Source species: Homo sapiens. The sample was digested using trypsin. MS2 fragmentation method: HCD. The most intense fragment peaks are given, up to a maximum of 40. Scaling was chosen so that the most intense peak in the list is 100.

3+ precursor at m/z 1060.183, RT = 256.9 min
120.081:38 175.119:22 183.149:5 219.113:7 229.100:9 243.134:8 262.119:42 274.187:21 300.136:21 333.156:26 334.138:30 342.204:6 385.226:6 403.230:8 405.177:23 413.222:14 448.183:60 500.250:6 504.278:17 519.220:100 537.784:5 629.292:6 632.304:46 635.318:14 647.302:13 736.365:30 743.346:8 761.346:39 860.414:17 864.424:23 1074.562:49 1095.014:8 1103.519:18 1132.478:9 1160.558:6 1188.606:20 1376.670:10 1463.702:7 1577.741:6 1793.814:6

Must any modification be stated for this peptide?
Yes, modified as follows: carbamylation on the N-terminus.

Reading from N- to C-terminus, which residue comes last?
The residue is arginine (R).

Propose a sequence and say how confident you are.
1. (carb)-AFADALEVIPMALSENSGMNPIQTMTEVR [0.99]

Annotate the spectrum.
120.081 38 imm(F)
175.119 22 y1
183.149 5 n/a
219.113 7 internal-FA
229.100 9 internal-PM
243.134 8 internal-LE
262.119 42 b2
274.187 21 y2
300.136 21 internal-PMA
333.156 26 b3
334.138 30 internal-FAD
342.204 6 internal-LEV
385.226 6 n/a
403.230 8 y3
405.177 23 internal-FADA
413.222 14 internal-IPMA
448.183 60 b4
500.250 6 n/a
504.278 17 y4
519.220 100 b5
537.784 5 y9^2
629.292 6 internal-PMALSE
632.304 46 b6
635.318 14 y5
647.302 13 n/a
736.365 30 y6
743.346 8 n/a
761.346 39 b7
860.414 17 b8
864.424 23 y7
1074.562 49 y9
1095.014 8 y20-NH3^2
1103.519 18 y20^2
1132.478 9 n/a
1160.558 6 n/a
1188.606 20 y10
1376.670 10 y12
1463.702 7 y13
1577.741 6 y14
1793.814 6 y16

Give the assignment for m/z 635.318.
Peak at m/z 635.318, assigned y5: the last 5 residues (MTEVR), charge 1+.

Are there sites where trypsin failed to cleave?
Count: 0.

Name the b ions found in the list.
b2, b3, b4, b5, b6, b7 and b8.